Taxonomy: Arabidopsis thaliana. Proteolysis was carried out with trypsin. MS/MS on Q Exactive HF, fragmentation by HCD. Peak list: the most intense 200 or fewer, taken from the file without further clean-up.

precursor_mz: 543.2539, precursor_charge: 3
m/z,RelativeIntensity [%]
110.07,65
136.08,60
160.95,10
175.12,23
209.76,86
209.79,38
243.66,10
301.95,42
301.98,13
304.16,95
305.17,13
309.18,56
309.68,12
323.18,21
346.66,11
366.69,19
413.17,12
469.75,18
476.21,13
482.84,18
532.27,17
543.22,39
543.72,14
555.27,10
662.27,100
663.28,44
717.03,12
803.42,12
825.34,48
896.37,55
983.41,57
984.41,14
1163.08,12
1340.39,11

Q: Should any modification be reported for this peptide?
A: The answer is yes: deamidation on N12.

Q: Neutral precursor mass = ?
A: (m/z − 1.00728) × 3 = 1626.740 Da.

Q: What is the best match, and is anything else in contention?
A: HKEHISAYGEGN[+0.9840]ER
Estimated confidence: 99%

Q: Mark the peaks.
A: 110.07 = imm(H), 136.08 = imm(Y), 175.12 = y1, 304.16 = y2, 305.17 = y2 M+1, 323.18 = b5++, 366.69 = b6++, 413.17 = y7++, 476.21 = y4, 532.27 = b4, 662.27 = y6, 663.28 = y6 M+1, 803.42 = b7, 825.34 = y7, 896.37 = y8, 983.41 = y9, 984.41 = y9 M+1

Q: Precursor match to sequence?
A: The expected m/z is 543.2535, making the error +0.8 ppm.

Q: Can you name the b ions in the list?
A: b4, b5, b6 and b7.

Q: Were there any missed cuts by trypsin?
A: 1 found, after K2.

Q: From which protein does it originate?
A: Glutamine synthetase, chloroplastic/mitochondrial (GLN2, Q43127), residues 335 to 348 (shared; other genes: 6).